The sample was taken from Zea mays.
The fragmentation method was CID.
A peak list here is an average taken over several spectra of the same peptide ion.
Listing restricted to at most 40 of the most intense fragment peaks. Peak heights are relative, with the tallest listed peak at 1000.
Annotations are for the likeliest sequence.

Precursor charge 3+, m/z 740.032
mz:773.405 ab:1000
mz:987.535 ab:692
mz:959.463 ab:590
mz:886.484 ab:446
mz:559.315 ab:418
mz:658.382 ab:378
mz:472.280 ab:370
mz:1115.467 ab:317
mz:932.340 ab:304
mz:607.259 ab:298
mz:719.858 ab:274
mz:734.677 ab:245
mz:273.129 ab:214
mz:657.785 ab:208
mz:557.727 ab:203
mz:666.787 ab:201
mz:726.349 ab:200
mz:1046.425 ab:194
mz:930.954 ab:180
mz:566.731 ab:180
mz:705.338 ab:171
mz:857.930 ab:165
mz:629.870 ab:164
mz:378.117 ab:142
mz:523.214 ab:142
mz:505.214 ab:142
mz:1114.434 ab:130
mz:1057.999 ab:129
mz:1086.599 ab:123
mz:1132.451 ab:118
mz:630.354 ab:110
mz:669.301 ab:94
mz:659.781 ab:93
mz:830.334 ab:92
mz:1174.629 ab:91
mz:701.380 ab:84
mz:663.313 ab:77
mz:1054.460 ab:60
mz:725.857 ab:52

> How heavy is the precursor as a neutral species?
The value is 2217.074 Da, the product of (m/z − 1.00728) and 3.

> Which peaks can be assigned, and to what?
472.280 y4, 559.315 y5 +S, 658.382 y6 +V, 773.405 y7 +D, 886.484 y8 +L, 987.535 y9 +T, 1086.599 y10 +V, 701.380 y13^2 +DLS, 932.340 b8, 523.214 b9^2 +L, 1132.451 b10 +S, 566.731 b10^2, 666.787 b12^2 +VT, 1114.434 b10-H2O, 557.727 b10-H2O^2, 607.259 b11-H2O^2, 657.785 b12-H2O^2, 378.117 internal FDD

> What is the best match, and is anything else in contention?
HC(cam)VSAFDDLSVTLDVSPSLR
Probability correct: 0.99

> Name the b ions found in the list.
b8, b9, b10 and b12.

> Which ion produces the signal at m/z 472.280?
Assignment for m/z 472.280: y4, i.e. the last 4 residues (PSLR), charge 1+.

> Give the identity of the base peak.
It is y7 at m/z 773.405: the last 7 residues (DVSPSLR), charge 1+.